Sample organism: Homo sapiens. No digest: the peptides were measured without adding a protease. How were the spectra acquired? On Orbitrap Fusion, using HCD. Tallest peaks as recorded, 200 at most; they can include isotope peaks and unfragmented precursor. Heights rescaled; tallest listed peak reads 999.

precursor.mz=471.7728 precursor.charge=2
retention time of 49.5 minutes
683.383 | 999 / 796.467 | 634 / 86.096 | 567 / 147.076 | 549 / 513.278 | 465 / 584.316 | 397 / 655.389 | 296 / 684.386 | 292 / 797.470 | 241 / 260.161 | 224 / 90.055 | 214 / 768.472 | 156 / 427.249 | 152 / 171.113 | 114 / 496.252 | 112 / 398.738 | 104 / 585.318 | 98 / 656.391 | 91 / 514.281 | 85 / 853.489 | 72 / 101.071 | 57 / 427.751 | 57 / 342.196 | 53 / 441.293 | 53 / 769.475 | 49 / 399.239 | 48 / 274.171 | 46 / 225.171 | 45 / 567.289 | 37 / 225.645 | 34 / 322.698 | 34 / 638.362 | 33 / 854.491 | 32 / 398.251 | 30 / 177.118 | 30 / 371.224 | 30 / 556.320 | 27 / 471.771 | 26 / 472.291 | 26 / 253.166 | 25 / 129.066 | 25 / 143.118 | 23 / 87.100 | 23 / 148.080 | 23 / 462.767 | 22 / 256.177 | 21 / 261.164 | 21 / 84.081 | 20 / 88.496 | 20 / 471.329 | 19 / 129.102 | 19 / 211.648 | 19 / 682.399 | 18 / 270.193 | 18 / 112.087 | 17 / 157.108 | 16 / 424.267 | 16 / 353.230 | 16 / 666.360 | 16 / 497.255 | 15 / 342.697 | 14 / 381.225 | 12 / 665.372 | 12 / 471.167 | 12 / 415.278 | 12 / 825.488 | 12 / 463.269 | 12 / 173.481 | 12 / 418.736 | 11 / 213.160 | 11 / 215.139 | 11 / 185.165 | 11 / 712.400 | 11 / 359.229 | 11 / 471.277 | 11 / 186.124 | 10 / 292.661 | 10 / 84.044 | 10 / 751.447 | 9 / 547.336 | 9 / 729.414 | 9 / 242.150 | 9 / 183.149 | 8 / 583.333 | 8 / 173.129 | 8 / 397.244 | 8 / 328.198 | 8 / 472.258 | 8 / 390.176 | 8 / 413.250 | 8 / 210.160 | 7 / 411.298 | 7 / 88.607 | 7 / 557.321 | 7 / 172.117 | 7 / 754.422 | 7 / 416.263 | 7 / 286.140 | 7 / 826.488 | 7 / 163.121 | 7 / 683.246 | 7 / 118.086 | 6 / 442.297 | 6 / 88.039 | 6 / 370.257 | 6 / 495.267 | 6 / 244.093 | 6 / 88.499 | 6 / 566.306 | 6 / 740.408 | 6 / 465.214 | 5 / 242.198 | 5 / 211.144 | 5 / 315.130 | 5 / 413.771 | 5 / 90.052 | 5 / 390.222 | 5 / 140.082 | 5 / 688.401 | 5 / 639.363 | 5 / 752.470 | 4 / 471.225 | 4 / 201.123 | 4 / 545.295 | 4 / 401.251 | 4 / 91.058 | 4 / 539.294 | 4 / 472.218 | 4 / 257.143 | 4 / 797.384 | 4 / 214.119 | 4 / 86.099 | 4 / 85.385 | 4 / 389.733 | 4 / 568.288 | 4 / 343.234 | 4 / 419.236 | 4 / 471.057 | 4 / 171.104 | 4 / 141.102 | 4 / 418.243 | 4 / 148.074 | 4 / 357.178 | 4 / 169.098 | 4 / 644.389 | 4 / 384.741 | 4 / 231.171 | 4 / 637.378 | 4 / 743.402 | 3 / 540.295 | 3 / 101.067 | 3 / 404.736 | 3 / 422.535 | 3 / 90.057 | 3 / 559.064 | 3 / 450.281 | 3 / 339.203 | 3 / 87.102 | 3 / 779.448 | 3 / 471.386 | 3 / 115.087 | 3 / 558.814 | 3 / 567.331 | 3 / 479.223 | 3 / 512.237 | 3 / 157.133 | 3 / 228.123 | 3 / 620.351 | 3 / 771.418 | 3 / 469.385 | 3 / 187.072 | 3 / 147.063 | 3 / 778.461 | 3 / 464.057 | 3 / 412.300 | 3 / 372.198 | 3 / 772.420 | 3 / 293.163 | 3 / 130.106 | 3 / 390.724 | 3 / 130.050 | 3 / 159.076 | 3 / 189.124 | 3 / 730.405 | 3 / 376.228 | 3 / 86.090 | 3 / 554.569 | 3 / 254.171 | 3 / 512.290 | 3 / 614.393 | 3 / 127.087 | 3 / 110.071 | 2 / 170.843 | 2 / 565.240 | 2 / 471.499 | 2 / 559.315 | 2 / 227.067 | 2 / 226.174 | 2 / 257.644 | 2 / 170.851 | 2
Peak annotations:
84.044  Q-NH3 immonium
86.096  L/I immonium
87.100  L/I immonium isotope
88.039  D immonium
90.055  y1
91.058  y1 isotope
101.071  Q immonium
112.087  R-NH3 immonium
129.066  y2-H2O
143.118  internal AV-CO
147.076  y2
148.080  y2 isotope
159.076  internal DA-CO
171.113  internal AV
172.117  internal AV isotope
185.165  internal VL-CO
187.072  internal DA
213.160  internal VL
242.150  y3-H2O
242.198  a2
244.093  internal QD
253.166  b2-NH3
254.171  b2-NH3 isotope
257.143  b4++
257.644  b4++ isotope
260.161  y3
261.164  y3 isotope
270.193  b2
286.140  internal DAV
292.661  b5++
293.163  b5++ isotope
315.130  internal QDA
342.196  b6++
342.697  b6++ isotope
357.178  internal LQD
359.229  y4
370.257  a3
381.225  b3-NH3
389.733  b7-H2O++
390.222  b7-NH3++
390.724  b7-NH3++ isotope
398.251  b3
398.738  b7++
399.239  b7++ isotope
418.243  b8-H2O++
418.736  b8-NH3++
419.236  b8-NH3++ isotope
427.249  b8++
427.751  b8++ isotope
462.767  precursor-H2O++
463.269  precursor-H2O++ isotope
471.771  precursor++
495.267  b4-H2O
496.252  b4-NH3
497.255  b4-NH3 isotope
513.278  b4
514.281  b4 isotope
545.295  y6
556.320  a5
557.321  a5 isotope
566.306  b5-H2O
567.289  b5-NH3
568.288  b5-NH3 isotope
584.316  b5
585.318  b5 isotope
655.389  a6
656.391  a6 isotope
665.372  b6-H2O
666.360  b6-NH3
683.383  b6
684.386  b6 isotope
768.472  a7
769.475  a7 isotope
778.461  b7-H2O
779.448  b7-NH3
796.467  b7
797.470  b7 isotope
853.489  b8
854.491  b8 isotope
Call: RLQDAVLGA 99%
PTMs: none
Molecular formula: C40H71N13O13
Matched intensity: 87%
Cleavages seen: 7 of 8
Precursor neutral mass: 941.531 Da
Residues the ladder does not order: R1-L2